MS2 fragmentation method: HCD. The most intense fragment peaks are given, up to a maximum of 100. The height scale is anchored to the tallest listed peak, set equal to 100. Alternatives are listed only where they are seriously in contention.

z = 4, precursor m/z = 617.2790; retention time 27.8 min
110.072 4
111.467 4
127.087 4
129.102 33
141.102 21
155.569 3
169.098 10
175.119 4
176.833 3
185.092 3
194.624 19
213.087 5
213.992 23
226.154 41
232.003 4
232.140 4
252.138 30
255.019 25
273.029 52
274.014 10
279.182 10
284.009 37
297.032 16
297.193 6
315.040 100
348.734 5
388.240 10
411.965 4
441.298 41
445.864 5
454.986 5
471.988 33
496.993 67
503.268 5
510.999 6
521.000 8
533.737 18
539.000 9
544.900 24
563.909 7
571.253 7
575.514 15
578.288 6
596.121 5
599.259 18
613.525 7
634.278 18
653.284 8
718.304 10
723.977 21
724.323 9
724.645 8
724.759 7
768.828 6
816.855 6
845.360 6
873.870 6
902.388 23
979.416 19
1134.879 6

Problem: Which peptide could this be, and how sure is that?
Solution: APKPDGPGGGPGGSHMGGNYGDDRRG
Chance of being right: 0.99

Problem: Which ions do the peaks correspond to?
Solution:
imm H	110.072
a2	141.102
b2	169.098
y3 2+	194.624
y2	232.140
y4 2+	252.138
b3-H2O	279.182
b3	297.193
y3	388.240
y4	503.268
y10 2+	533.737
y16 3+	544.900
y17 3+	563.909
y11 2+	599.259
y20 3+	634.278
y21 3+	653.284
y23 3+	723.977
y16 2+	816.855
y17 2+	845.360
y18 2+	873.870
y19 2+	902.388
y21 2+	979.416

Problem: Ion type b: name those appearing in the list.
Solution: b2 and b3.

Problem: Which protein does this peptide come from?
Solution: RNA-binding protein FUS (FUS, P35637), residues 449 to 474.

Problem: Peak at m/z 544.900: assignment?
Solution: What appears at m/z 544.900 is y16 3+, namely the last 16 residues (PGGSHMGGNYGDDRRG), charge 3+.

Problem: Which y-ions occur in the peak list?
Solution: y2, y3, y4, y10, y11, y16, y17, y18, y19, y20, y21 and y23.